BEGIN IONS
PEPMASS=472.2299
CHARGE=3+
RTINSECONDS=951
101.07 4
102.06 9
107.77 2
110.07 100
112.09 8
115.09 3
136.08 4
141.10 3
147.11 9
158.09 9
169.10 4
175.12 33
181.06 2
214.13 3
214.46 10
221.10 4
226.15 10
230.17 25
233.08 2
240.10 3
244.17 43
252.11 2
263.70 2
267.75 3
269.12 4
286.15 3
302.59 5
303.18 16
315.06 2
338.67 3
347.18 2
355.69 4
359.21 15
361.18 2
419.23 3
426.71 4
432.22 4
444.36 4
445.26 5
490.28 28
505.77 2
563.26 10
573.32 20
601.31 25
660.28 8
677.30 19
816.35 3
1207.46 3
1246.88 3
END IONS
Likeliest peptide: (tmt)-ENQHNMEQR
Estimated probability: 0.99
Monoisotopic mass: 1413.6622 Da
Mass error: +4.0 ppm
Matched intensity: 65%
Bond coverage: 7 of 8
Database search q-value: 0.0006
Protein match: Caveolae-associated protein 2 (Cavin2, Q63918)
Position in protein: 74-82
Protein's organism: Mus musculus
Order taken from the database: N2-Q3
Assignments: 175.12 y1; 303.18 y2; 432.22 y3; 563.26 y4; 677.30 y5; 359.21 b1; 601.31 b3; 426.71 b5(2+); 158.09 y1-NH3; 286.15 y2-NH3; 660.28 y5-NH3; 361.18 b4-NH3(2+); 445.26 a2; 573.32 a3; 252.11 internal HN; 101.07 immonium Q; 102.06 immonium E; 110.07 immonium H; 112.09 immonium R-NH3; 230.17 whole tag

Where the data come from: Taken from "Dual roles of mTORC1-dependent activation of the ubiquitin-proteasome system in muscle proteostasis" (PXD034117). Sample organism: Mus musculus. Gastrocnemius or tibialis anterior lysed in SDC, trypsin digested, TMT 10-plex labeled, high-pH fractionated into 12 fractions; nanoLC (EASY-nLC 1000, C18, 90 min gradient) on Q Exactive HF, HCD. The protease here was trypsin. Spectra from Q Exactive HF.